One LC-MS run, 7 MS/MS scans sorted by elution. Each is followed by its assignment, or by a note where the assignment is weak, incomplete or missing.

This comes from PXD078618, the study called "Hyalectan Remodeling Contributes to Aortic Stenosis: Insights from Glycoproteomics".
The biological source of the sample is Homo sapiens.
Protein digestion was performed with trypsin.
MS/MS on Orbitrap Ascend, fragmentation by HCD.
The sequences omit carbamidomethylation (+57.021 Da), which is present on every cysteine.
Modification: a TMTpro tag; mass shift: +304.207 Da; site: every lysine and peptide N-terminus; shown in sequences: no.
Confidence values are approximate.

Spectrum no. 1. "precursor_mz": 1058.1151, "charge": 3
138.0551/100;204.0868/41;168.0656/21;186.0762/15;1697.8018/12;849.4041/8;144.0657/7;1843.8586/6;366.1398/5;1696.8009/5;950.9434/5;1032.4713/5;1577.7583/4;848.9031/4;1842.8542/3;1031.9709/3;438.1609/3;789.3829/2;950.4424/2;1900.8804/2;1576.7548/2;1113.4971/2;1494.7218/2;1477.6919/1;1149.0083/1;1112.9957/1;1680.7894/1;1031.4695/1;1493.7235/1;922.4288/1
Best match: unassigned
Observed mass: 3171.323 Da

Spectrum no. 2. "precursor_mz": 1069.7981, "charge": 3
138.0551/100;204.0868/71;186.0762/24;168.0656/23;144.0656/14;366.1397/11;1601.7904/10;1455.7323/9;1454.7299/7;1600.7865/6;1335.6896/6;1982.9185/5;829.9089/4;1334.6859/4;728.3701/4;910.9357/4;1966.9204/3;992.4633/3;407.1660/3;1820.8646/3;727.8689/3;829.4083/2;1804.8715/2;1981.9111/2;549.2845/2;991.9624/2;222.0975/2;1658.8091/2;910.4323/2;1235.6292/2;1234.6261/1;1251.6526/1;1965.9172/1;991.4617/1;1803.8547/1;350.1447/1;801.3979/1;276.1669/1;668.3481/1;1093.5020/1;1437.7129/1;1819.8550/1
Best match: EDALNETR plus an N-glycan near 1956 Da; its composition is open (90%)
Observed mass: 3206.372 Da
Fragment annotation: 138.0551 -> oxonium HexNAc fragment; 144.0656 -> oxonium HexNAc fragment; 168.0656 -> oxonium HexNAc-2H2O; 186.0762 -> oxonium HexNAc-H2O; 204.0868 -> oxonium HexNAc; 276.1669 -> y2; 366.1397 -> oxonium HexHexNAc; 549.2845 -> b2; 727.8689 -> Y1++; 728.3701 -> Y1++ isotope; 829.4083 -> Y2++; 829.9089 -> Y2++ isotope; 910.4323 -> Y3++; 991.4617 -> Y4++; 991.9624 -> Y4++ isotope; 992.4633 -> Y4++ 2nd isotope; 1251.6526 -> Y0; 1454.7299 -> Y1; 1455.7323 -> Y1 isotope; 1600.7865 -> Y1+Fuc; 1601.7904 -> Y1+Fuc isotope; 1803.8547 -> Y2+Fuc; 1804.8715 -> Y2+Fuc isotope; 1819.8550 -> Y3; 1981.9111 -> Y4; 1982.9185 -> Y4 isotope

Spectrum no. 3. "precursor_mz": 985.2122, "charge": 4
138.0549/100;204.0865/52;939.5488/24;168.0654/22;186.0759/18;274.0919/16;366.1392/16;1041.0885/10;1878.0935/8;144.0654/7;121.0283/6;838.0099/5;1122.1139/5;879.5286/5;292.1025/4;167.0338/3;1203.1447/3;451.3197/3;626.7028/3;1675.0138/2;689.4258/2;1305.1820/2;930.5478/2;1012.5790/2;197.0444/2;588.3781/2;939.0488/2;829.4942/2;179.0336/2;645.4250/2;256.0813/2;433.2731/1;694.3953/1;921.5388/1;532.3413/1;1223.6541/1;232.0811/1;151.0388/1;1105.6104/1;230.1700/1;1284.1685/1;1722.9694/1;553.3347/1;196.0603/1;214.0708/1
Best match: QVIQN[Glycan:HexNAc5Hex5Fuc1NeuAc1]VTHK (90%)
Molecular formula: C149[13C]14H271N23[15N]4O82
Calculated monoisotopic mass: 3936.8217 Da
Bond coverage: 6 of 8
From protein: Target of Nesh-SH3 (ABI3BP, Q7Z7G0)
Organism: Homo sapiens
Observed mass: 3936.820 Da
Fragment annotation: 138.0549 -> oxonium HexNAc fragment; 144.0654 -> oxonium HexNAc fragment; 168.0654 -> oxonium HexNAc-2H2O; 186.0759 -> oxonium HexNAc-H2O; 204.0865 -> oxonium HexNAc; 274.0919 -> oxonium NeuAc-H2O; 292.1025 -> oxonium NeuAc; 366.1392 -> oxonium HexHexNAc; 433.2731 -> b1; 451.3197 -> y1; 532.3413 -> b2; 588.3781 -> y2; 626.7028 -> Y1+++; 645.4250 -> b3; 689.4258 -> y3; 694.3953 -> Y2+++; 838.0099 -> Y0++; 939.5488 -> Y1++; 1012.5790 -> y6-H2O; 1041.0885 -> Y2++; 1122.1139 -> Y3++; 1203.1447 -> Y4++; 1284.1685 -> Y5++; 1675.0138 -> Y0; 1878.0935 -> Y1

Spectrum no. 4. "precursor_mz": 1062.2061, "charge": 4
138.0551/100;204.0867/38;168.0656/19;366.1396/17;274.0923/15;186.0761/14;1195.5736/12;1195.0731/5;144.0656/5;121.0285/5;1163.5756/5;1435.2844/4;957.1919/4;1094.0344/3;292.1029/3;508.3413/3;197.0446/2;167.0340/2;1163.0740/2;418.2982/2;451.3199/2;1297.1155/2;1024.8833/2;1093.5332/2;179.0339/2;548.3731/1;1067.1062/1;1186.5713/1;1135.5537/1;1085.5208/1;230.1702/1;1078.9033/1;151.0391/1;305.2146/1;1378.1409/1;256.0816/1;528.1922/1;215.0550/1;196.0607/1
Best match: ISEENETTCYM[Oxidation]GK with an N-glycan of about 2060 Da, composition not settled (90%)
Observed mass: 4244.795 Da
Fragment annotation: 138.0551 -> oxonium HexNAc fragment; 144.0656 -> oxonium HexNAc fragment; 168.0656 -> oxonium HexNAc-2H2O; 186.0761 -> oxonium HexNAc-H2O; 204.0867 -> oxonium HexNAc; 274.0923 -> oxonium NeuAc-H2O; 292.1029 -> oxonium NeuAc; 305.2146 -> cleaved tag; 366.1396 -> oxonium HexHexNAc; 418.2982 -> b1; 451.3199 -> y1; 508.3413 -> y2; 528.1922 -> oxonium Hex2HexNAc; 1093.5332 -> Y0++; 1094.0344 -> Y0++ isotope; 1195.0731 -> Y1++; 1195.5736 -> Y1++ isotope

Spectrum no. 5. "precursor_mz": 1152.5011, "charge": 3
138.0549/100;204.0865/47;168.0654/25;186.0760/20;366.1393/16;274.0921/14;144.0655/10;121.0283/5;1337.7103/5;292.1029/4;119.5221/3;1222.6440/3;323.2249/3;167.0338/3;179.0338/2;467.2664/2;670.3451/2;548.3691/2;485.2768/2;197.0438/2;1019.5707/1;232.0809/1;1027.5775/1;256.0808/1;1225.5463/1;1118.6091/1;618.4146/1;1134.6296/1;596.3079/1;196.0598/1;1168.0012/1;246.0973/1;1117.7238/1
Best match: SIIN[Glycan:HexNAc6Hex5NeuAc1]ATDP with an M+1 precursor (90%)
Molecular formula: C132[13C]7H229N17[15N]2O80
Calculated monoisotopic mass: 3453.4611 Da
Bond coverage: 2 of 7
From protein: Metalloproteinase inhibitor 3 (TIMP3, P35625)
Organism: Homo sapiens
Observed mass: 3454.481 Da (M+1 peak)
Fragment annotation: 138.0549 -> oxonium HexNAc fragment; 144.0655 -> oxonium HexNAc fragment; 168.0654 -> oxonium HexNAc-2H2O; 186.0760 -> oxonium HexNAc-H2O; 204.0865 -> oxonium HexNAc; 274.0921 -> oxonium NeuAc-H2O; 292.1029 -> oxonium NeuAc; 366.1393 -> oxonium HexHexNAc; 618.4146 -> b3; 1019.5707 -> b7; 1134.6296 -> Y0; 1337.7103 -> Y1

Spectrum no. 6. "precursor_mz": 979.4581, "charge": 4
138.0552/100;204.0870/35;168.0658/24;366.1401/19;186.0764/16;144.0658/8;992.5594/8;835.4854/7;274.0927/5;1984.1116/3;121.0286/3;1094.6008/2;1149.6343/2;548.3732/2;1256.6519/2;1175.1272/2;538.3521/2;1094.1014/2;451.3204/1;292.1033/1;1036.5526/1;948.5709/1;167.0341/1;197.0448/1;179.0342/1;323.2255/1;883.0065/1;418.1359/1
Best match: NETLALPAESK carrying about 2134 Da of N-glycan of unsettled composition (90%)
Observed mass: 3913.803 Da
Fragment annotation: 138.0552 -> oxonium HexNAc fragment; 144.0658 -> oxonium HexNAc fragment; 168.0658 -> oxonium HexNAc-2H2O; 186.0764 -> oxonium HexNAc-H2O; 204.0870 -> oxonium HexNAc; 366.1401 -> oxonium HexHexNAc; 451.3204 -> y1; 538.3521 -> y2; 835.4854 -> y5; 948.5709 -> y6; 992.5594 -> Y1++; 1094.1014 -> Y2++; 1094.6008 -> Y2++ isotope; 1175.1272 -> Y3++; 1984.1116 -> Y1

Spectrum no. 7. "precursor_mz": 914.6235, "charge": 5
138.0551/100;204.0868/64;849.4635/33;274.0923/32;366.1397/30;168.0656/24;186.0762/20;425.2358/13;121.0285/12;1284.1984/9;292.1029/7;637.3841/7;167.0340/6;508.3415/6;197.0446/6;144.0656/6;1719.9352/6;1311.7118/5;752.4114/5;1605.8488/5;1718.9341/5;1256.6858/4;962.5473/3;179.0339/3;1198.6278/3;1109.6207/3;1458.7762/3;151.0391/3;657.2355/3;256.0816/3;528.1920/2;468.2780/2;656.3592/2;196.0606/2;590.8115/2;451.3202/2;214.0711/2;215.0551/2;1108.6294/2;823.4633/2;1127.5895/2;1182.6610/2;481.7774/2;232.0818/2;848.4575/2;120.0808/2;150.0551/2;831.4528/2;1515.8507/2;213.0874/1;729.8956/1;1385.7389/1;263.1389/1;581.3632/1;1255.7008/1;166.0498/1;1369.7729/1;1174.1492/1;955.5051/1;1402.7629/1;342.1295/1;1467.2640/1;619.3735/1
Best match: YLGN[Glycan:HexNAc4Hex5NeuAc2]ATAIFFLPDEGK (90%)
Molecular formula: C183[13C]14H308N26[15N]4O91
Calculated monoisotopic mass: 4568.0747 Da
Bond coverage: 11 of 15
From protein: Alpha-1-antitrypsin (SERPINA1, P01009)
Organism: Homo sapiens
Observed mass: 4568.081 Da
Fragment annotation: 120.0808 -> immonium F; 138.0551 -> oxonium HexNAc fragment; 144.0656 -> oxonium HexNAc fragment; 168.0656 -> oxonium HexNAc-2H2O; 186.0762 -> oxonium HexNAc-H2O; 204.0868 -> oxonium HexNAc; 213.0874 -> int(PD); 274.0923 -> oxonium NeuAc-H2O; 292.1029 -> oxonium NeuAc; 342.1295 -> int(PDE); 366.1397 -> oxonium HexHexNAc; 425.2358 -> y5++; 451.3202 -> y1; 468.2780 -> b1; 481.7774 -> y6++; 508.3415 -> y2; 528.1920 -> oxonium Hex2HexNAc; 581.3632 -> b2; 619.3735 -> y3-H2O; 637.3841 -> y3; 657.2355 -> oxonium HexHexNAcNeuAc; 823.4633 -> b5; 831.4528 -> y5-H2O; 849.4635 -> y5; 962.5473 -> y6; 1108.6294 -> b8; 1109.6207 -> y7; 1182.6610 -> Y0++; 1255.7008 -> b9; 1256.6858 -> y8; 1284.1984 -> Y1++; 1369.7729 -> y9; 1385.7389 -> b10-NH3; 1402.7629 -> b10; 1515.8507 -> b11